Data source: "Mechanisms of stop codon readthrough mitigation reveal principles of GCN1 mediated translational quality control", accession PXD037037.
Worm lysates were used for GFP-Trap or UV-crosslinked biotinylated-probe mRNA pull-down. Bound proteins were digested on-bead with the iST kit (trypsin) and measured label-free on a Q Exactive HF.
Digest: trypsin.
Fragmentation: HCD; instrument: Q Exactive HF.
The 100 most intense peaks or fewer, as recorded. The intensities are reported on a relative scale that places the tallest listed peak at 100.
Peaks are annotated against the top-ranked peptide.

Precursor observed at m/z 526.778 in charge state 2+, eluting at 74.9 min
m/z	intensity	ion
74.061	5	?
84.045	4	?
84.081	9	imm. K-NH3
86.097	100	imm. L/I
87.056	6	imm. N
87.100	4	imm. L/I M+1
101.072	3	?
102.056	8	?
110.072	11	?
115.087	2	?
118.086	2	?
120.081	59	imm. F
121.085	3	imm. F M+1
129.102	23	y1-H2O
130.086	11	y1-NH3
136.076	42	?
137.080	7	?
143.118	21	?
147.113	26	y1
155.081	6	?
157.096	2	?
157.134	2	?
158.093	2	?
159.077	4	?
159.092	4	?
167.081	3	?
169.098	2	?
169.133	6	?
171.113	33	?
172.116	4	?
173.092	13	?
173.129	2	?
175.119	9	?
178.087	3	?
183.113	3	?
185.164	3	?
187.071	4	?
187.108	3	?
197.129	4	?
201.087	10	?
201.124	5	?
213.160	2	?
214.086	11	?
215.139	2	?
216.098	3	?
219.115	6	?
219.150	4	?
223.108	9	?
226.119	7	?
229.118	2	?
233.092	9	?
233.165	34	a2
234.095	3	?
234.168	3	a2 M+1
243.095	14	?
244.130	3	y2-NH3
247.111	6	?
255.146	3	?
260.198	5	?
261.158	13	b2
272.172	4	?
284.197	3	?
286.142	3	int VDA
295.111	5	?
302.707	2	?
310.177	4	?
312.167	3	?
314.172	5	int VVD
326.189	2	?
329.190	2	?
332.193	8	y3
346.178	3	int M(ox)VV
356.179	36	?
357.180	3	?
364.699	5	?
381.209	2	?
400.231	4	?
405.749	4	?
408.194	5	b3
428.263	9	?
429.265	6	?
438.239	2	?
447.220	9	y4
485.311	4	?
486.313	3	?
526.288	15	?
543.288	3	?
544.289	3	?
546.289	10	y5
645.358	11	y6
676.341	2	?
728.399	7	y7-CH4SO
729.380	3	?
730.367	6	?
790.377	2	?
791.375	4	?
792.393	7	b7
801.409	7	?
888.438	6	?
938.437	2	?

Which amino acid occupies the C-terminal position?
The residue is lysine (K).

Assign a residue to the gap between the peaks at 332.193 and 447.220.
The difference is 115.027, which corresponds to aspartate (D), residue mass 115.027.

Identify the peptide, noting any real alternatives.
LFM(ox)VVDANK
Assignment confidence: 0.99

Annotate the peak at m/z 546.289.
The m/z 546.289 peak is y5, meaning the last 5 residues (VDANK), charge 1+.

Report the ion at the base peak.
m/z: 86.097 | Ion: imm. L/I | Description: the immonium ion of leucine or isoleucine

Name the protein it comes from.
Large neutral amino acids transporter small subunit 1 (aat-3, A0A0K3AVL7, Caenorhabditis elegans), residues 519 to 527.

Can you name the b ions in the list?
b2, b3 and b7.